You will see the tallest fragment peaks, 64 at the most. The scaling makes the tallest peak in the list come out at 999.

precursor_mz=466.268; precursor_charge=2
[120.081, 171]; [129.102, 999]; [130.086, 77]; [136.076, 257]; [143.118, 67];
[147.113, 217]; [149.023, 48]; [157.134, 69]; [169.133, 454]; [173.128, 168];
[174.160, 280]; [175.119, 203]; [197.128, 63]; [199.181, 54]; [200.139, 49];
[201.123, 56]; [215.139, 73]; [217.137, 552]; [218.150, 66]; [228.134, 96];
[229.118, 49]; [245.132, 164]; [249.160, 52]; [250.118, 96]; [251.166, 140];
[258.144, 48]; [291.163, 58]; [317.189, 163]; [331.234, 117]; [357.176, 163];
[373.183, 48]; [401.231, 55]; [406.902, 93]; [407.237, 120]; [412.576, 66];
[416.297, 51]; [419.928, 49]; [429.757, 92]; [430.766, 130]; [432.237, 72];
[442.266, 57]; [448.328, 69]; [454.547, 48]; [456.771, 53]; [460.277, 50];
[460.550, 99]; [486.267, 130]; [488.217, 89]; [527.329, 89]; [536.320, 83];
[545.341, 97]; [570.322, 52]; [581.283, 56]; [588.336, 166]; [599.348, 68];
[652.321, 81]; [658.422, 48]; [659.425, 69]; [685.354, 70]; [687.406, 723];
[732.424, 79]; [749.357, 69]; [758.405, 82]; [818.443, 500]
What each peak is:
- y1-H2O+, 129.102
- y6+, 687.406
- a2+, 217.137
- y7+, 818.443
- y1+, 147.113
- y5+, 588.336
- b2+, 245.132
- int(VQE), 357.176
- y3+, 331.234
- int(MVQE), 488.217
- y1-NH3+, 130.086
- y2+, 218.150
- y4-H2O+, 442.266
- y2-NH3+, 201.123
- y5-H2O+, 570.322
- y4+, 460.277
- y2-H2O+, 200.139
Proposed peptide: IMVQEIAK, probability 99%
Chemical formula: C41H74N10O12S
Calculated monoisotopic mass: 930.5208 Da
Share of listed intensity explained: 47%
Cleavages seen: 7 of 7
Protein's organism: Candida albicans
Measured neutral mass: 930.521 Da
Order taken from the database: none

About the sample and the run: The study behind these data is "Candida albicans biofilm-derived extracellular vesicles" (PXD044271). The analysed material came from Candida albicans. Proteomic identification of proteins carried by extracellular vesicles isolated from 48-h biofilms of Candida albicans, used to study the vesicles' roles in caspofungin tolerance, biofilm detachment and proteolytic activity. The deposited run covers vesicles from strain SC5314. Conditions of this sample: strain: SC5314; material: biofilm-derived extracellular vesicles; medium: RPMI 1640 with HEPES; time: 48 h biofilm growth. Proteins were proteolysed with trypsin. Note that the instrument was Q Exactive HF.